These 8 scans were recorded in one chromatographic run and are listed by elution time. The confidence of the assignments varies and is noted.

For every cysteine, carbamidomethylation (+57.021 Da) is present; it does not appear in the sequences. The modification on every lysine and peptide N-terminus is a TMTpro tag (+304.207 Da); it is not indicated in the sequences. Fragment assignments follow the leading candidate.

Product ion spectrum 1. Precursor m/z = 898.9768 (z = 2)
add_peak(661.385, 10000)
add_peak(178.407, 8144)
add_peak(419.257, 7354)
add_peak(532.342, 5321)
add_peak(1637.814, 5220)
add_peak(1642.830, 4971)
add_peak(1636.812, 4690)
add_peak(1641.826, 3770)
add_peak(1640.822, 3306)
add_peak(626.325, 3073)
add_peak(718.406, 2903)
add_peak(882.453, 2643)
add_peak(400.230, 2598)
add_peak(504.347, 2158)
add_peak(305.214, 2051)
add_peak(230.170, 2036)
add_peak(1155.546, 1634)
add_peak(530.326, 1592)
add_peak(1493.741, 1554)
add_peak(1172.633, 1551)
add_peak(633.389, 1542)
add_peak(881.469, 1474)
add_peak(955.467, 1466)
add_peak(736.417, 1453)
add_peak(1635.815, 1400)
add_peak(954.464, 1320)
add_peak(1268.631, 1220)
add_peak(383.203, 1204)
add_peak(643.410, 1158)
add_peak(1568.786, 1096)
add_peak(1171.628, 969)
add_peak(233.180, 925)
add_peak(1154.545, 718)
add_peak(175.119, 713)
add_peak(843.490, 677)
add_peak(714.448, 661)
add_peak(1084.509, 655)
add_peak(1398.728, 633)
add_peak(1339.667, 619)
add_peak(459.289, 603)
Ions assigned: 175.119 [y1]; 305.214 [cleaved tag]; 383.203 [y3-NH3]; 400.230 [y3]; 459.289 [b2]; 530.326 [b3]; 626.325 [y5]; 643.410 [b4]; 714.448 [b5]; 843.490 [b6]; 954.464 [y9]; 955.467 [y9 isotope]; 1154.545 [y11]; 1171.628 [b10]
Candidates:
- PGALAEGAAEPEPQR (firm, 99%)

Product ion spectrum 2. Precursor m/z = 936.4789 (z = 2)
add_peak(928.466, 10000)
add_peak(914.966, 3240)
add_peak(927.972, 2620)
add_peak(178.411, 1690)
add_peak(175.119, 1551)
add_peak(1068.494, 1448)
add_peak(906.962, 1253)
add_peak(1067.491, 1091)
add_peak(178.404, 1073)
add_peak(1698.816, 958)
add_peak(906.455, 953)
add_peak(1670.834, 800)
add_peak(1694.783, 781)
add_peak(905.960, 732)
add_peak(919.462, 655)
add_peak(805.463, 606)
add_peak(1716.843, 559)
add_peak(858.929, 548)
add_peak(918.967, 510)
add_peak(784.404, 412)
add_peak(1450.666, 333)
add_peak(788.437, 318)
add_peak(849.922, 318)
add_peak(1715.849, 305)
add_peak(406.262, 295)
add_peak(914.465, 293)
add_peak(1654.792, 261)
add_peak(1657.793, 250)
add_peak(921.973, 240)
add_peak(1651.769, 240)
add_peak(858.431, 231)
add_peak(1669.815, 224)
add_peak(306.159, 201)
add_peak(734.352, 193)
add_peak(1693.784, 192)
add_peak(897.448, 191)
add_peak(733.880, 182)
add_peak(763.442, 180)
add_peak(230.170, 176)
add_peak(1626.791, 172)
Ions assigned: 175.119 [y1]; 306.159 [y2]; 406.262 [b1]; 788.437 [b4-NH3]; 805.463 [b4]; 927.972 [precursor-NH3++]; 1067.491 [y10]; 1068.494 [y10 isotope]
Candidates:
- TGWRPGSGFTNTMR (good, 85%)

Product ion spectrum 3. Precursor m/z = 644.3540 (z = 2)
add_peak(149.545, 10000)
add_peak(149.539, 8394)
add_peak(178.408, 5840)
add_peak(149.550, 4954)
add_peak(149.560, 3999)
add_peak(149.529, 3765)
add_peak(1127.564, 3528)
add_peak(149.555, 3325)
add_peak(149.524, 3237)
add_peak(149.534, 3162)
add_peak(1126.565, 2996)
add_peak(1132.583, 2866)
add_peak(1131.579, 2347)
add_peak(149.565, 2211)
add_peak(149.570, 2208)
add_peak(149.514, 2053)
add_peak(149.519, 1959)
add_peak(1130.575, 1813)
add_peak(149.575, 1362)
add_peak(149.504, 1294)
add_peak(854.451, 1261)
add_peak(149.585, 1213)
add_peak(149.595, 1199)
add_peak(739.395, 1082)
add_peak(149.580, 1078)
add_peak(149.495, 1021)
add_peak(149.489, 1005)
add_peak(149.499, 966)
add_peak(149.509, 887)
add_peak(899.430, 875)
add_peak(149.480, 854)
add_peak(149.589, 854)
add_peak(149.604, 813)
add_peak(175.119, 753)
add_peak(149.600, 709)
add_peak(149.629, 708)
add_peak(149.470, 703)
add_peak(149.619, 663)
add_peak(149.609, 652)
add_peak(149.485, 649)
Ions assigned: 175.119 [y1]; 739.395 [b4]; 854.451 [y7]
Candidates:
- EAFSINFR (tentative, 60%)

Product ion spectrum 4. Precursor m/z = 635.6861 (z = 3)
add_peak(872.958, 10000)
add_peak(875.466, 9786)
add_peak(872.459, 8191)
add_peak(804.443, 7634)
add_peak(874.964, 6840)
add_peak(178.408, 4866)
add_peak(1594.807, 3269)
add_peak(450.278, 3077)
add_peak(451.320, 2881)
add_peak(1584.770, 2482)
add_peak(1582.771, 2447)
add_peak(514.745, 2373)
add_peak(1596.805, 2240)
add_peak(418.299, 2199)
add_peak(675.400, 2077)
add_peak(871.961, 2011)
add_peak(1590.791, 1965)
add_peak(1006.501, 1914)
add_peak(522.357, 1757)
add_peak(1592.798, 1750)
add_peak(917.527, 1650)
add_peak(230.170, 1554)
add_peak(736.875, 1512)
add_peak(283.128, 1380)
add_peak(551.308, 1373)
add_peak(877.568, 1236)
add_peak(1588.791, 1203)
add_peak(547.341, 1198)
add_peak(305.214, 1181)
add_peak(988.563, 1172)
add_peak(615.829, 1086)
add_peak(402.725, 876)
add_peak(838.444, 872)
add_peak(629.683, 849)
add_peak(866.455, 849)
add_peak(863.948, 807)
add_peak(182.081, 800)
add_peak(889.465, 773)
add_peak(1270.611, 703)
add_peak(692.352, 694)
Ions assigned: 305.214 [cleaved tag]; 418.299 [b1]; 451.320 [y1]; 522.357 [y2]; 551.308 [y7++]; 615.829 [y8++]; 629.683 [precursor-H2O+++]; 675.400 [b3]; 804.443 [b4]; 877.568 [y5]; 1270.611 [b8]
Candidates:
- LQEESDLELAK with a sodium ion in place of a proton (+21.982 Da) (unlocalised) (good, 90%)

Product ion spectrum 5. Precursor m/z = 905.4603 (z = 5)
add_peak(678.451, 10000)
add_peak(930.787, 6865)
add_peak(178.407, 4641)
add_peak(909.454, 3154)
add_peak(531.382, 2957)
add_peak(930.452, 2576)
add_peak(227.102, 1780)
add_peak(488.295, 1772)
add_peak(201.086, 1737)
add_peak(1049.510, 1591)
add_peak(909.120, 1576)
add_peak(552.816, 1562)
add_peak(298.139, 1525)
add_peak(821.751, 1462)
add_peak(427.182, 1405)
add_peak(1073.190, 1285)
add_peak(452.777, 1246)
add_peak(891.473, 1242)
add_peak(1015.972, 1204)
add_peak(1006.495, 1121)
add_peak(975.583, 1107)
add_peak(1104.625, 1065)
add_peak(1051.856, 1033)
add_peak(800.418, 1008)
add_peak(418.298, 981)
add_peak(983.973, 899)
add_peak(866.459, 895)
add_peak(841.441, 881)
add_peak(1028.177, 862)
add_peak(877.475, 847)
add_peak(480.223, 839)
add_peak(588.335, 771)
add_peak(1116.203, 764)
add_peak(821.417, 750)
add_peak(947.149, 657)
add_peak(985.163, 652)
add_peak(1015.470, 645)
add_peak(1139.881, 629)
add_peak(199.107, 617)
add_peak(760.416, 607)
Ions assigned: 298.139 [internal-PEA]; 418.298 [b1]; 427.182 [internal-PEAE]; 480.223 [y4]; 531.382 [b2]; 678.451 [b3]; 760.416 [internal-PDDK]; 821.417 [y19+++]; 821.751 [y19+++ isotope]; 930.452 [y22+++]; 930.787 [y22+++ isotope]; 975.583 [b6]; 1015.470 [y18++]; 1015.972 [y18++ isotope]; 1104.625 [b7]
Candidates:
- LLFPEAEAEAENLPDDKPQQPTRPQEQSTGDTM(ox)GR isolated at M+3 (good, 90%)

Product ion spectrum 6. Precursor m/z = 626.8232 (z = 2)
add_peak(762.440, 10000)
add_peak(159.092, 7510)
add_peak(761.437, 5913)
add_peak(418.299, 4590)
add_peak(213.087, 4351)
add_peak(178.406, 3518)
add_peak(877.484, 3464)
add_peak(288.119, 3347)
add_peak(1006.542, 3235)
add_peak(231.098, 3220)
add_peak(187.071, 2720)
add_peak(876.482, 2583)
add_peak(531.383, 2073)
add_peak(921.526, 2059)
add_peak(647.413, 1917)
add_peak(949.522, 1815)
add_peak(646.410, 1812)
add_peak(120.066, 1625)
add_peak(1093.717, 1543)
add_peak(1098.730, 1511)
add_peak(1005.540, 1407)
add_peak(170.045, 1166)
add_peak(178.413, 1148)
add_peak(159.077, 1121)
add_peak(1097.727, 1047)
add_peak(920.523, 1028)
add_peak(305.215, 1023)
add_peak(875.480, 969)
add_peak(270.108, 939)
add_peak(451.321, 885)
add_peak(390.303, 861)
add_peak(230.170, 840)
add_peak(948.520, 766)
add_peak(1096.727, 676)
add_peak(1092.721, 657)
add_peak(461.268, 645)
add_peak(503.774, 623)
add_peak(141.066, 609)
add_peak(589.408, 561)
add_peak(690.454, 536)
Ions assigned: 120.066 [y1]; 159.092 [imm. W]; 231.098 [y2-H2O]; 288.119 [y3-H2O]; 305.215 [cleaved tag]; 390.303 [a1]; 418.299 [b1]; 531.383 [b2]; 646.410 [b3]; 761.437 [b4]
Candidates:
- ILDDWGET (firm, 98%)

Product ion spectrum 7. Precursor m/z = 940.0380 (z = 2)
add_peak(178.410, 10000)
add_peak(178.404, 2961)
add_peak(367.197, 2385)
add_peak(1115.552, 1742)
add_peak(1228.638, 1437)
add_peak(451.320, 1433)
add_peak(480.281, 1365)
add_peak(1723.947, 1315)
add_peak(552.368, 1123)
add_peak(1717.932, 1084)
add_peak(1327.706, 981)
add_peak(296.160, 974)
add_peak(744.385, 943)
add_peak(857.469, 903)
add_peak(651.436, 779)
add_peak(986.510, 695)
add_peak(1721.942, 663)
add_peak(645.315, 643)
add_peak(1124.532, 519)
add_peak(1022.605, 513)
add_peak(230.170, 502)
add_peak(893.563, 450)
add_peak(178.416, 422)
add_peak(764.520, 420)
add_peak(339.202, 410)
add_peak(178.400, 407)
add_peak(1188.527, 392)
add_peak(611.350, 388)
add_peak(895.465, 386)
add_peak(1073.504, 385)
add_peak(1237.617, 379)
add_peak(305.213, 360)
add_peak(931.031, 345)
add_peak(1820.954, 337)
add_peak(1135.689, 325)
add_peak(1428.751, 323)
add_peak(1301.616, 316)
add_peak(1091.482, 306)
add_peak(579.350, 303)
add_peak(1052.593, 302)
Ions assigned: 305.213 [cleaved tag]; 451.320 [y1]; 552.368 [y2]; 645.315 [b4]; 651.436 [y3]; 744.385 [b5]; 764.520 [y4]; 857.469 [b6]; 893.563 [y5]; 931.031 [precursor-H2O++]; 986.510 [b7]; 1022.605 [y6]; 1115.552 [b8]; 1135.689 [y7]; 1228.638 [b9]; 1327.706 [b10]; 1428.751 [b11]
Candidates:
- GD(-h2o)GEVLEEIVTK (tentative, 60%)
- GDGE(-h2o)VLEEIVTK (speculative, 30%)
The doubt is over which residue is modified.

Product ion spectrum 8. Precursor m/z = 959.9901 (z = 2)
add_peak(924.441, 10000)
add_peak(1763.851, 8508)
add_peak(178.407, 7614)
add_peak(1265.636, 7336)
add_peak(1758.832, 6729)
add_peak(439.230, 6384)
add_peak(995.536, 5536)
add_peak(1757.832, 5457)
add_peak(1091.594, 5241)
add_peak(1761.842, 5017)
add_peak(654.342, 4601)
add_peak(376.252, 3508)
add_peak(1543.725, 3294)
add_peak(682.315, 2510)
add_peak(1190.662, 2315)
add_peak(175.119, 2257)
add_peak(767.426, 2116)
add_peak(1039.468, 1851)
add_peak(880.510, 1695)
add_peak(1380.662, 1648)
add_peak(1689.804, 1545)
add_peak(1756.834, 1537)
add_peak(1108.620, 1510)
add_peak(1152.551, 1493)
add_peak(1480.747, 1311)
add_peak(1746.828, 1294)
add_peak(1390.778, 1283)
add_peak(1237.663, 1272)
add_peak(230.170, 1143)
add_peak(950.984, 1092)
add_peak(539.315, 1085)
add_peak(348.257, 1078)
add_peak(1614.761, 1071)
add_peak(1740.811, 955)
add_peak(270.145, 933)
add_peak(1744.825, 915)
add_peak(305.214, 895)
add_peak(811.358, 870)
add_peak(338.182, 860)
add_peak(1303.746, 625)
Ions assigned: 175.119 [y1]; 305.214 [cleaved tag]; 338.182 [y2]; 348.257 [a1]; 376.252 [b1]; 439.230 [y3]; 539.315 [b2]; 654.342 [b3]; 682.315 [y5]; 767.426 [b4]; 811.358 [y6]; 880.510 [b5]; 924.441 [y7]; 950.984 [precursor-H2O++]; 995.536 [b6]; 1039.468 [y8]; 1108.620 [b7]; 1152.551 [y9]; 1237.663 [b8]; 1265.636 [y10]; 1380.662 [y11]; 1480.747 [b10]; 1543.725 [y12]
Candidates:
- AYDLLDIEQDTYR (firm, 99%)

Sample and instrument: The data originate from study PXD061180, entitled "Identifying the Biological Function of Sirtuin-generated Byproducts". Species of origin: Homo sapiens. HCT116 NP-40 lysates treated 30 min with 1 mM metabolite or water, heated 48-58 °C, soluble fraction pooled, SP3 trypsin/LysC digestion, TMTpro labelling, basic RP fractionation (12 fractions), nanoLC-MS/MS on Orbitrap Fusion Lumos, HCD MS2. Sample conditions: strain: HCT116; material: cell lysate; extract: soluble fraction after 48-58 °C heat gradient; multiplexed treatments: water control, O-acetyl-ADP-ribose, ADP-ribose, nicotinamide, NAD, AMP (1 mM each). For digestion, trypsin was used. Measured on Orbitrap Fusion Lumos (HCD).